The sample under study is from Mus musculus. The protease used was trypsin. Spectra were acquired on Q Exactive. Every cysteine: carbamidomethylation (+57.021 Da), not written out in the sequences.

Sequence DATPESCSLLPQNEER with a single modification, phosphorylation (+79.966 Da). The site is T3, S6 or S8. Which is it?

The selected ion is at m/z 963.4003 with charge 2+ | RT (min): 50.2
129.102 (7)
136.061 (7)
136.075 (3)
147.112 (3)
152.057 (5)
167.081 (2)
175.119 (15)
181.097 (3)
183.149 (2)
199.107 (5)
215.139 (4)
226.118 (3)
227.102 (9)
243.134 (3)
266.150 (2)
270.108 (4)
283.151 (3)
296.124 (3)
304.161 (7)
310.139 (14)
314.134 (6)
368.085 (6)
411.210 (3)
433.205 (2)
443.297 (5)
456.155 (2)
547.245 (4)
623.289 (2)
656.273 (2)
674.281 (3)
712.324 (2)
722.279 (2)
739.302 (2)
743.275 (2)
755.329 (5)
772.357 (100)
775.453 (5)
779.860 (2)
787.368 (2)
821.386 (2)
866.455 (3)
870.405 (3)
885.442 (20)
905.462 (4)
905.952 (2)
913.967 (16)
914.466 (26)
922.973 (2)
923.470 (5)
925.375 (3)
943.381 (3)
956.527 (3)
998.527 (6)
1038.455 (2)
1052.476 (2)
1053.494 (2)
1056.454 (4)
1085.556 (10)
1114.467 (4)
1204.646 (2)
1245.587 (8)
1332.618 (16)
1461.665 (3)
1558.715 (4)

ion(s): b3 at 368.085, y11 at 1332.618 and y13 at 1558.715 | fits: T3 | does not fit: S6. Evidence: y9 at 1085.556, y10 at 1245.587 and y11 at 1332.618. Fits T3. Does not fit S8. Site = T3; peptide = DAT[Phospho]PESCSLLPQNEER.

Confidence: very strong, 99%
Peak annotations: [(175.12, "y1"), (199.11, "internal PE-28"), (226.12, "internal PQ"), (227.10, "internal PE"), (270.11, "b3-98"), (296.12, "internal PES-18"), (304.16, "y2"), (314.13, "internal PES"), (368.09, "b3"), (433.21, "y3"), (547.25, "y4"), (674.28, "internal PESCSL"), (755.33, "y6-17"), (772.36, "y6"), (779.86, "y13^2"), (821.39, "y14-98^2"), (885.44, "y7"), (943.38, "b9-98"), (998.53, "y8"), (1085.56, "y9"), (1245.59, "y10"), (1332.62, "y11"), (1461.67, "y12"), (1558.72, "y13")]